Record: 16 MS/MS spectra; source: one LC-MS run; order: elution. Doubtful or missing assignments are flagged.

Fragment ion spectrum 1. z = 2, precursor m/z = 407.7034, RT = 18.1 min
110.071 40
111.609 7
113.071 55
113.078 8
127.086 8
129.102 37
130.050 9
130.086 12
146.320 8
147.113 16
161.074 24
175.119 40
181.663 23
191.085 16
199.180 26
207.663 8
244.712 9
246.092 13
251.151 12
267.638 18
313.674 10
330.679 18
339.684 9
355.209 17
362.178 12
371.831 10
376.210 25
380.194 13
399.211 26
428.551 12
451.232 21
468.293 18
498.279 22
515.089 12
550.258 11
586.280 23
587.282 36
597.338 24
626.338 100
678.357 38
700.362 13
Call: GMGASHVR, probability 85%
Elemental formula: C32H55N13O10S
Protein's organism: Mycobacterium tuberculosis
Observed mass: 813.392 Da
Explained peaks: 110.071 = Imm-H; 161.074 = a2; 175.119 = y1; 246.092 = b3; 313.674 = y6 2+; 498.279 = y4; 626.338 = y6

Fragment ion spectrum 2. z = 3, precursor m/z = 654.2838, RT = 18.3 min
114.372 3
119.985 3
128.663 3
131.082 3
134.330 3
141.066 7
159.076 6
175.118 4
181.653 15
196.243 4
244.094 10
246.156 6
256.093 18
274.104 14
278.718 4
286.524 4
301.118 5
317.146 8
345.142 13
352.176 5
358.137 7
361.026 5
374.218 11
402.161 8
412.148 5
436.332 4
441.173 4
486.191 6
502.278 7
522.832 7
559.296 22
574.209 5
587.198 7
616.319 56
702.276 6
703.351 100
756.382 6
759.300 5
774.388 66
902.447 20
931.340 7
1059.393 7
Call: GTDAGGDQGGDQQASGGQQAR, probability 99%
Elemental formula: C73H117N29O35
Protein's organism: Mycobacterium tuberculosis
Observed mass: 1959.830 Da
Explained peaks: 131.082 = a2; 141.066 = b2-H2O; 159.076 = b2; 175.118 = y1; 244.094 = internal DQ; 246.156 = y2; 256.093 = b3-H2O; 274.104 = b3; 301.118 = internal GDQ; 317.146 = a4; 345.142 = b4; 352.176 = y7 2+; 358.137 = internal GGDQ; 374.218 = y3; 402.161 = b5; 441.173 = b6-H2O; 502.278 = y4; 559.296 = y5; 574.209 = b7; 616.319 = y6; 702.276 = b8; 703.351 = y7; 756.382 = y8-H2O; 759.300 = b9; 774.388 = y8; 902.447 = y9; 931.340 = b11; 1059.393 = b12

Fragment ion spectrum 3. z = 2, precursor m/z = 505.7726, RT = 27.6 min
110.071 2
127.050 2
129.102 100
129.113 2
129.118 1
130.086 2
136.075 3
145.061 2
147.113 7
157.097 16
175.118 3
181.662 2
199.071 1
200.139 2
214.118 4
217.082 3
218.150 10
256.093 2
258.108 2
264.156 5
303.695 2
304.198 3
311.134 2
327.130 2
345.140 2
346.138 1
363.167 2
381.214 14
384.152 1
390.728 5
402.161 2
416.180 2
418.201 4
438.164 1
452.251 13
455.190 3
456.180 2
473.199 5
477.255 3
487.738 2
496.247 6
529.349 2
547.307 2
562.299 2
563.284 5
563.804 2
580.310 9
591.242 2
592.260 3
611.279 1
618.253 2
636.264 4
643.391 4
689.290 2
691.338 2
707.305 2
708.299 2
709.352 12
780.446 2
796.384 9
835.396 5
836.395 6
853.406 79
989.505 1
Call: TEHNVVGVR, probability 90%
Elemental formula: C42H71N15O14
Protein's organism: Mycobacterium tuberculosis
Observed mass: 1009.531 Da
Explained peaks: 110.071 = Imm-H; 129.113 = Imm-R; 175.118 = y1; 390.728 = y7 2+; 529.349 = y5; 643.391 = y6; 780.446 = y7
Further peaks fit a co-eluting peptide: GVGSEQAYAK (2+, m/z 505.25): 147.113 = y1; 157.097 = b2; 214.118 = b3; 218.150 = y2; 381.214 = y3; 452.251 = y4; 580.310 = y5; 709.352 = y6; 796.384 = y7; 853.406 = y8

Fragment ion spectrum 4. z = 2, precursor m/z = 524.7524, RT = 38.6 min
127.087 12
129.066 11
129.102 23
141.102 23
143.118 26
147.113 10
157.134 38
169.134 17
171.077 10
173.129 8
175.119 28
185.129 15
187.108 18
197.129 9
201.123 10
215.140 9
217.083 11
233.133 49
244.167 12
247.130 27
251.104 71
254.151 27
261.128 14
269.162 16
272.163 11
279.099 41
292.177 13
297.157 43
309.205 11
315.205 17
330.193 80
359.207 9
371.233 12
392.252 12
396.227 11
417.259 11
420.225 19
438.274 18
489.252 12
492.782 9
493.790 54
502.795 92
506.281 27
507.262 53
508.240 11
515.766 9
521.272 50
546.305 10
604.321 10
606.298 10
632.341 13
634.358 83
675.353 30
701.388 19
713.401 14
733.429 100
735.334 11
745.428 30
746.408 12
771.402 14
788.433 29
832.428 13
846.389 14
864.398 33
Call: TDMTDVAPAK, probability 90%
Elemental formula: C43H73N11O17S
Protein's organism: Mycobacterium tuberculosis
Observed mass: 1047.490 Da
Explained peaks: 129.102 = y1-H2O; 147.113 = y1; 201.123 = y2-NH3; 217.083 = b2; 315.205 = y3; 701.388 = y7; 832.428 = y8

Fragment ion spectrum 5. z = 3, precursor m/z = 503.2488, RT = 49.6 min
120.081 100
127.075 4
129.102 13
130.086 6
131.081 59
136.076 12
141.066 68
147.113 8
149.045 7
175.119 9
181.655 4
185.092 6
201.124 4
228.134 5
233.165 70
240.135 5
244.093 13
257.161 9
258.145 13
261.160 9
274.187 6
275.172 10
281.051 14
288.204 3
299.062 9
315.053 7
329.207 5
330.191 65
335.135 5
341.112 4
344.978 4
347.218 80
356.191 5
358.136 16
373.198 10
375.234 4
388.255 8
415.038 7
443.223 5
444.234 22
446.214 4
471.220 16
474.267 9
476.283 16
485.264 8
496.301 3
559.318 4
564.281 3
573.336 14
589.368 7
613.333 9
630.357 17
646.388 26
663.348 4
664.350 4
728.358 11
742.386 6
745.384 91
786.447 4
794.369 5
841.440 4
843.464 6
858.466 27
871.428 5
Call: VGQASGHEFYASVR, probability 90%
Elemental formula: C66H98N20O21
Protein's organism: Mycobacterium tuberculosis
Observed mass: 1506.725 Da
Explained peaks: 120.081 = Imm-F; 129.102 = a2; 136.076 = Imm-Y; 175.119 = y1; 257.161 = a3; 274.187 = y2; 356.191 = b4; 443.223 = b5; 742.386 = y6; 871.428 = y7

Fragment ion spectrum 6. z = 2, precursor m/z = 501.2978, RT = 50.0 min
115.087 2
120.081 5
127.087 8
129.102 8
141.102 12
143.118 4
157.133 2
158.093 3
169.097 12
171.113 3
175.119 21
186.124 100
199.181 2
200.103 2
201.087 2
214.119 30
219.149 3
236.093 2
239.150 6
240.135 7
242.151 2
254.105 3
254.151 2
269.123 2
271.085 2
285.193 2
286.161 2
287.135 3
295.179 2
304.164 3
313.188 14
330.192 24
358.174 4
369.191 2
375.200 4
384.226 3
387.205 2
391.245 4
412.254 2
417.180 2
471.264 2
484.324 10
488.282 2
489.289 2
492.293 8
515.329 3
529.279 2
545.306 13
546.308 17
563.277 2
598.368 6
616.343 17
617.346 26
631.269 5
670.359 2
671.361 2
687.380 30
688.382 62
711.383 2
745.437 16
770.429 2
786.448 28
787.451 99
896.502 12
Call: QKFNPLVR, probability 90%
Elemental formula: C46H76N14O11
Protein's organism: Mycobacterium tuberculosis
Observed mass: 1000.581 Da
Explained peaks: 120.081 = Imm-F; 158.093 = y1-NH3; 175.119 = y1; 239.150 = b2-H2O; 240.135 = b2-NH3; 387.205 = b3-NH3; 484.324 = y4; 492.293 = precursor-H2O 2+; 598.368 = y5; 711.383 = b6-NH3; 745.437 = y6
Further peaks fit a co-eluting peptide: NVVAAGLAER (2+, m/z 500.28): 214.119 = b2; 304.164 = y2; 313.188 = b3; 375.200 = y3; 384.226 = b4; 488.282 = y4; 545.306 = y5; 616.343 = y6; 687.380 = y7; 786.448 = y8

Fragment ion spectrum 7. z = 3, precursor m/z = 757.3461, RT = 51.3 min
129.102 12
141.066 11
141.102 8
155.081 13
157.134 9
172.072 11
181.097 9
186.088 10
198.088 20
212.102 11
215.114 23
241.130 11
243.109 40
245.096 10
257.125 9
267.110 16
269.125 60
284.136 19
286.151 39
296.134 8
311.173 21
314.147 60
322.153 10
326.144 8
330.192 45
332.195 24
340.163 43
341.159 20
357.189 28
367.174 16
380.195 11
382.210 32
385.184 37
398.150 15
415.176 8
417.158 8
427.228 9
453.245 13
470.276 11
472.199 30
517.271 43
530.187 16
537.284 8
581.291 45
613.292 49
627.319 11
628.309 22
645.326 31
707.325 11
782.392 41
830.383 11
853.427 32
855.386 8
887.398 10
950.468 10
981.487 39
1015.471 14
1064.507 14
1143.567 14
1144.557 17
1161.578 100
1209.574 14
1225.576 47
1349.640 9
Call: AGGGAALGGGGMGMPM(+15.99)GAAHQGQGGAK, probability 90%
Elemental formula: C90H148N32O31S3
Protein's organism: Mycobacterium tuberculosis
Observed mass: 2269.016 Da
Explained peaks: 129.102 = y1-H2O; 172.072 = internal GGG; 186.088 = b3; 215.114 = a4; 243.109 = b4; 257.125 = internal GGAA; 286.151 = a5; 296.134 = b5-H2O; 314.147 = b5; 332.195 = y4; 357.189 = a6; 367.174 = b6-H2O; 385.184 = b6; 517.271 = y6; 537.284 = b8-H2O; 581.291 = y13-CH4SO 2+; 613.292 = y13 2+; 628.309 = y7-NH3; 707.325 = y15 2+; 782.392 = y8; 853.427 = y9; 981.487 = y11; 1161.578 = y13-CH4SO; 1225.576 = y13; 1349.640 = y15-CH4SO

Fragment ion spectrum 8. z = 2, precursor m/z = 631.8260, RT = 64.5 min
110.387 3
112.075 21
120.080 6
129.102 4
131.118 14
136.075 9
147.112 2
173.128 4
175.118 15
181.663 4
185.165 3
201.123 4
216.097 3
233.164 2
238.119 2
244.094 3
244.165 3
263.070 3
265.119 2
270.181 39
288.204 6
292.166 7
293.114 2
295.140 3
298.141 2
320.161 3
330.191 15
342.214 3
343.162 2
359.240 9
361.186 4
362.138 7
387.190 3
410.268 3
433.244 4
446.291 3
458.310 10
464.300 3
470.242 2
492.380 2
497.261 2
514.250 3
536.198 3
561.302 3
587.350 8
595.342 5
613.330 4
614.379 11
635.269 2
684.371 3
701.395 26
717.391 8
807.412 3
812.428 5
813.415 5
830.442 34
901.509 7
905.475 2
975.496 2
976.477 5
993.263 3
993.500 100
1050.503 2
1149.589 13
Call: M(+15.99)DVALGVAVTDR, probability 90%
Elemental formula: C52H91N15O19S
Protein's organism: Mycobacterium tuberculosis
Observed mass: 1261.637 Da
Explained peaks: 175.118 = y1; 263.070 = b2; 298.141 = b3-CH4SO; 362.138 = b3; 561.302 = y5; 717.391 = y7; 901.509 = y9

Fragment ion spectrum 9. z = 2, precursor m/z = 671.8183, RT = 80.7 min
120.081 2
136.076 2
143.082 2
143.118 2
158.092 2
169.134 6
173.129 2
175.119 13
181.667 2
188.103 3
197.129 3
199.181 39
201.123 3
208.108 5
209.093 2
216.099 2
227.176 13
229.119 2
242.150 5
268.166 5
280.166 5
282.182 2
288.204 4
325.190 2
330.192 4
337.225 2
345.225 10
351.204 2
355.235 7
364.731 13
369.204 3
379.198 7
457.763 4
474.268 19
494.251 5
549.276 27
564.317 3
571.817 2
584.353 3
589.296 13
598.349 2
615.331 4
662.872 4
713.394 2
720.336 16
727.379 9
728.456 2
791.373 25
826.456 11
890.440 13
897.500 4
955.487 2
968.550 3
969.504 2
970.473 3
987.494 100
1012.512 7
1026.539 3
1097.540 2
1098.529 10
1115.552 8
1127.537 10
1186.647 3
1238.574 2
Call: NTDGEVYFELR, probability 90%
Elemental formula: C59H87N15O21
Protein's organism: Mycobacterium tuberculosis
Observed mass: 1341.622 Da
Explained peaks: 120.081 = Imm-F; 136.076 = Imm-Y; 158.092 = y1-NH3; 175.119 = y1; 188.103 = a2; 216.099 = b2; 288.204 = y2; 564.317 = y4; 727.379 = y5; 955.487 = y7; 1012.512 = y8; 1127.537 = y9
Further peaks fit a co-eluting peptide: LIQPVAMDEGLR (2+, m/z 671.36): 227.176 = b2; 345.225 = y3; 355.235 = b3; 474.268 = y4; 589.296 = y5; 720.336 = y6; 791.373 = y7; 890.440 = y8; 987.494 = y9; 1115.552 = y10

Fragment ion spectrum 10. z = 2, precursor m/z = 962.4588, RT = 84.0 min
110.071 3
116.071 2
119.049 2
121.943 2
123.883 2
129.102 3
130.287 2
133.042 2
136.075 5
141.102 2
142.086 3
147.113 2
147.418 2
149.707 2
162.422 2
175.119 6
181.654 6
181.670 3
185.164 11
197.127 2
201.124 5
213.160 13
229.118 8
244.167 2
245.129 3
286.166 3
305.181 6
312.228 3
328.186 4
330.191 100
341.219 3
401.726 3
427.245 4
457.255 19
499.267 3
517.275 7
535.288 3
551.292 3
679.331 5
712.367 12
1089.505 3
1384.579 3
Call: IVVEVC(+57.02)SQC(+57.02)HPFYTGK, probability 90%
Elemental formula: C85H130N22O25S2
Protein's organism: Mycobacterium tuberculosis
Observed mass: 1922.903 Da
Explained peaks: 110.071 = Imm-H; 129.102 = y1-H2O; 133.042 = Imm-C(cam); 136.075 = Imm-Y; 147.113 = y1; 185.164 = a2; 213.160 = b2; 305.181 = y3; 312.228 = b3; 328.186 = internal VVE; 712.367 = y6; 1384.579 = y11

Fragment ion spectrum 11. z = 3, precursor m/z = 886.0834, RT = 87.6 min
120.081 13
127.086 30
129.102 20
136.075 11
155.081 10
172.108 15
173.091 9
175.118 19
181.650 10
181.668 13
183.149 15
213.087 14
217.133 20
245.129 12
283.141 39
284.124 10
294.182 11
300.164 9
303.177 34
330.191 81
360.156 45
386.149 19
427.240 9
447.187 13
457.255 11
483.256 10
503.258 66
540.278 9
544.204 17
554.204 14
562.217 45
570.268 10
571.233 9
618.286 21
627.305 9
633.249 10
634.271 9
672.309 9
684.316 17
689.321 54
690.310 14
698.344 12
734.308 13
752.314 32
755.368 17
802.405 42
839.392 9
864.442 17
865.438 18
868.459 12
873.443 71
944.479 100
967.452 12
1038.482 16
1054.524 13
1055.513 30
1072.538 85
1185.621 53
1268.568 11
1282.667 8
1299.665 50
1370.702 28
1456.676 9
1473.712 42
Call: KPDAAGSAGPDATEQIGAGPIPFDSDAT, probability 90%
Elemental formula: C113H174N30O44
Protein's organism: Mycobacterium tuberculosis
Observed mass: 2655.228 Da
Explained peaks: 120.081 = Imm-F; 173.091 = y2-H2O; 483.256 = b5; 540.278 = b6; 570.268 = b13 2+; 627.305 = b7; 690.310 = b15-NH3 2+; 698.344 = b8; 734.308 = y7-H2O; 752.314 = y7; 755.368 = b9; 839.392 = b19-NH3 2+; 967.452 = b11; 1038.482 = b12; 1268.568 = b14

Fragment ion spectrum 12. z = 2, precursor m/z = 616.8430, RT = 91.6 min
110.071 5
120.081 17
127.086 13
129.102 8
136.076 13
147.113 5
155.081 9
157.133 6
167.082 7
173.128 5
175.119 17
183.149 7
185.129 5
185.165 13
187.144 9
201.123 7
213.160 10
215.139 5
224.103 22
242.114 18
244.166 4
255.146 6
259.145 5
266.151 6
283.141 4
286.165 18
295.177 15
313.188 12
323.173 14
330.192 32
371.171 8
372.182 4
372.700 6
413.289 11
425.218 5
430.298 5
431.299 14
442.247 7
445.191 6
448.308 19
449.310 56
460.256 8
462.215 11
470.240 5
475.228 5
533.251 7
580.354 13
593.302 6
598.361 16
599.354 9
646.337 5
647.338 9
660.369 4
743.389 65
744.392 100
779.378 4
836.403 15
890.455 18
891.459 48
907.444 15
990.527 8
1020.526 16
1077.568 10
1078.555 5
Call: VIIAGWSAYPR, probability 90%
Elemental formula: C59H89N15O14
Protein's organism: Mycobacterium tuberculosis
Observed mass: 1231.671 Da
Explained peaks: 136.076 = Imm-Y; 175.119 = y1; 185.165 = a2; 213.160 = b2; 255.146 = y2-NH3; 593.302 = y5; 779.378 = y6; 836.403 = y7; 907.444 = y8; 1020.526 = y9

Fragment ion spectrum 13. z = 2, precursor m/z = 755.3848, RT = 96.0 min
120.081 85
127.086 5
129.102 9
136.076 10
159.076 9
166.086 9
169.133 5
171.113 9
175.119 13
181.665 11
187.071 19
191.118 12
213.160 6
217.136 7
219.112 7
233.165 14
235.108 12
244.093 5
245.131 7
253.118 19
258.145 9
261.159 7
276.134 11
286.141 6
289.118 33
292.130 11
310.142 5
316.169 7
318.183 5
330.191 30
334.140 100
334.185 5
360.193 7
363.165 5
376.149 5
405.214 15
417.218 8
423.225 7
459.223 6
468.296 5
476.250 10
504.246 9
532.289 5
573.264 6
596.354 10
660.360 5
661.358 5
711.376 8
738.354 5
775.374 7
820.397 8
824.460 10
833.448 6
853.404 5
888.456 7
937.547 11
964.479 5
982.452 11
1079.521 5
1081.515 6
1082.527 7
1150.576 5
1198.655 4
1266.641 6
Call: LMALVEYSADEIR, probability 90%
Elemental formula: C66H108N16O22S
Protein's organism: Mycobacterium tuberculosis
Observed mass: 1508.755 Da
Explained peaks: 136.076 = Imm-Y; 175.119 = y1; 217.136 = a2; 245.131 = b2; 316.169 = b3; 853.404 = y7; 982.452 = y8; 1081.515 = y9; 1082.527 = y9 M+1

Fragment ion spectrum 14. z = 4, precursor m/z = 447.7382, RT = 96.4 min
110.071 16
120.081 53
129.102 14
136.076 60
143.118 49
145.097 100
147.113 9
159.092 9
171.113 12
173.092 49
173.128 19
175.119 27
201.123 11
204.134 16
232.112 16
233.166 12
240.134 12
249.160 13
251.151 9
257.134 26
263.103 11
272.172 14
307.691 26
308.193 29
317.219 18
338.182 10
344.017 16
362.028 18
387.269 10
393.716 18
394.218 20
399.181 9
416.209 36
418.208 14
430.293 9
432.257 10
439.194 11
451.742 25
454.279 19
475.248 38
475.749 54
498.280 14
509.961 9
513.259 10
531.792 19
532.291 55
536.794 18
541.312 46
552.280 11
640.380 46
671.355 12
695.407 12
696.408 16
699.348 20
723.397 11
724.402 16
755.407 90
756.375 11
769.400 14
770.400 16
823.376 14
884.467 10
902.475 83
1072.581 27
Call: VTGIPVGDLITHEHGDK, probability 60%
Observed mass: 1786.924 Da
Explained peaks: 110.071 = Imm-H; 129.102 = y1-H2O; 147.113 = y1; 173.128 = a2; 201.123 = b2; 240.134 = b3-H2O; 439.194 = y4-NH3; 823.376 = y7
Further peaks fit a co-eluting peptide: TAVGLFDVSHLGK (3+, m/z 448.58): 173.092 = b2; 204.134 = y2; 317.219 = y3; 454.279 = y4; 541.312 = y5; 640.380 = y6; 755.407 = y7; 902.475 = y8; 1072.581 = y10

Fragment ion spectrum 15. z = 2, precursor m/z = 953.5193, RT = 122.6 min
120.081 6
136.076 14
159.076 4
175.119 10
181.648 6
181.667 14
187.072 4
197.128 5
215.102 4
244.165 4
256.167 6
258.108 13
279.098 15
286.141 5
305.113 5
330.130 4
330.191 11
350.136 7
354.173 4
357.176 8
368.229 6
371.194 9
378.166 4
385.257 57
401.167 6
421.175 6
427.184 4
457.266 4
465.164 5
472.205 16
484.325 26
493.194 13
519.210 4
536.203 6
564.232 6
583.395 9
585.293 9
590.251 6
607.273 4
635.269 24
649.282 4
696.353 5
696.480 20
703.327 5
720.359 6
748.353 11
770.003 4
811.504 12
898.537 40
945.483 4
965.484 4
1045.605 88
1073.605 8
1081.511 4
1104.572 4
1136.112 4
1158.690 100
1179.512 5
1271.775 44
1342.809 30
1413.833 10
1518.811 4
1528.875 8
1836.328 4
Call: YDVDAAILFSDIVVPLR, probability 99%
Elemental formula: C89H140N20O26
Protein's organism: Mycobacterium tuberculosis
Observed mass: 1905.024 Da
Explained peaks: 120.081 = Imm-F; 136.076 = Imm-Y; 159.076 = internal DA-CO; 175.119 = y1; 187.072 = internal DA; 197.128 = internal VP; 215.102 = internal DV; 256.167 = internal AAI; 258.108 = internal DAA; 279.098 = b2; 286.141 = internal VDA; 330.130 = internal DVD; 350.136 = internal FSD; 357.176 = internal VDAA; 368.229 = y3-NH3; 371.194 = internal DAAI; 378.166 = b3; 385.257 = y3; 401.167 = internal DVDA; 484.325 = y4; 493.194 = b4; 564.232 = b5; 583.395 = y5; 607.273 = a6; 635.269 = b6; 696.480 = y6; 720.359 = a7; 748.353 = b7; 811.504 = y7; 898.537 = y8; 1045.605 = y9; 1158.690 = y10; 1271.775 = y11; 1342.809 = y12; 1528.875 = y14

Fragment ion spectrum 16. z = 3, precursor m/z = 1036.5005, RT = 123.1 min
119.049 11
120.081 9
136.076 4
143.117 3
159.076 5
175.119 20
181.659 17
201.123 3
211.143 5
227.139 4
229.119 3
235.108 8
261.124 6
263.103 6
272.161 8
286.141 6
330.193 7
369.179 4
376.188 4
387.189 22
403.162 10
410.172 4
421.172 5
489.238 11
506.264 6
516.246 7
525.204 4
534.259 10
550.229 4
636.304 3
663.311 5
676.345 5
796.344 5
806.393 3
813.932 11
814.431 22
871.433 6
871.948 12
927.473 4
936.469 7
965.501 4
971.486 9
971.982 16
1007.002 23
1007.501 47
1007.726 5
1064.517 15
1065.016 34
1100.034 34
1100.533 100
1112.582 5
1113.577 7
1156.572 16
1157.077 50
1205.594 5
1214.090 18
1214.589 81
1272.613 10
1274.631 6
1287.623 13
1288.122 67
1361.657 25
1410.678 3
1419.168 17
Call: TGIDFFDIADAAEDVVRPAMPAEC(+57.02)LLDR, probability 99%
Elemental formula: C135H211N35O45S2
Protein's organism: Mycobacterium tuberculosis
Observed mass: 3106.480 Da
Explained peaks: 120.081 = Imm-F; 159.076 = b2; 175.119 = y1; 272.161 = b3; 286.141 = internal GID; 369.179 = b4-H2O; 376.188 = internal IDF; 387.189 = b4; 410.172 = internal DFF; 506.264 = a5; 516.246 = b5-H2O; 534.259 = b5; 663.311 = b6-H2O; 676.345 = y5; 813.932 = y14 2+; 971.486 = y17 2+; 971.982 = y17 2+ M+1; 1007.002 = y18 2+; 1007.501 = y18 2+ M+1; 1064.517 = y19 2+; 1065.016 = y19 2+ M+1; 1100.034 = y20 2+; 1156.572 = y21 2+; 1214.090 = y22 2+; 1272.613 = y11; 1287.623 = y23 2+

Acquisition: Derived from Mycobacterium tuberculosis H37Rv. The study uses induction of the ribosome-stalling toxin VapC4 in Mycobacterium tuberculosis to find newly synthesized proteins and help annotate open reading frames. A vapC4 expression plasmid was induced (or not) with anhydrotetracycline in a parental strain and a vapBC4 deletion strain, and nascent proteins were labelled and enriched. Cleavage enzyme: trypsin. MS used: Orbitrap Eclipse.